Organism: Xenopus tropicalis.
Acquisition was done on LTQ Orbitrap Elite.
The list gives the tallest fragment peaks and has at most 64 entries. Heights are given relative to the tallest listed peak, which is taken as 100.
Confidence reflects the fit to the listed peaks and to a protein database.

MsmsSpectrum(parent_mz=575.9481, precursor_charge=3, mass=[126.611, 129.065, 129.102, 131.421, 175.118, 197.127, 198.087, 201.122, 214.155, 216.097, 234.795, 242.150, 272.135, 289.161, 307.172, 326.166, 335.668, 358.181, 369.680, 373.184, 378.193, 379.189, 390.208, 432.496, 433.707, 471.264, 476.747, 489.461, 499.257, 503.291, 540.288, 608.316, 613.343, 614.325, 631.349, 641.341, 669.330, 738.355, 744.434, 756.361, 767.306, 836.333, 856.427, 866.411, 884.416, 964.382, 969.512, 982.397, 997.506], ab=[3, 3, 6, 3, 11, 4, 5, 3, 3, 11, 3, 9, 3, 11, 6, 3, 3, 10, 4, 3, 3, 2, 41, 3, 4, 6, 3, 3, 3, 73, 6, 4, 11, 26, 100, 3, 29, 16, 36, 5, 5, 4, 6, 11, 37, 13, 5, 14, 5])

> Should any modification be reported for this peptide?
Yes, the peptide has phosphorylation on S5.

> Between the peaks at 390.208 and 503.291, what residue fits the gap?
Delta = 113.083; match: leucine or isoleucine (L/I) (residue mass 113.084).

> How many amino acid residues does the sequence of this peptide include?
A total of 14 residues.

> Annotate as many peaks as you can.
175.118 y1
289.161 y2
390.208 y3
503.291 y4
631.349 y5
744.434 y6
358.181 b3
471.264 b4
767.306 b6
982.397 b8
272.135 y2-17
373.184 y3-17
613.343 y5-18
614.325 y5-17
307.172 y5-18(2+)
540.288 b5-98
669.330 b6-98
756.361 b7-98
836.333 b7-18
884.416 b8-98
964.382 b8-18
997.506 b9-98
499.257 b9-98(2+)
198.087 internal SQ-18
214.155 internal QI-28
216.097 internal SQ
242.150 internal QI

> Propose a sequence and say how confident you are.
SNRIS[+79.9663]ESQIQLTNR (very strong)

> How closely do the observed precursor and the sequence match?
Since the calculated m/z is 575.9475, the error works out to +1.0 ppm.

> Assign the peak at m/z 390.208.
The peak at m/z 390.208 belongs to y3, i.e. the last 3 residues (TNR), charge 1+.

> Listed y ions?
y1, y2, y3, y4, y5 and y6.

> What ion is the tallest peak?
The peak at m/z 631.349 is assigned to y5, which represents the last 5 residues (QLTNR), charge 1+.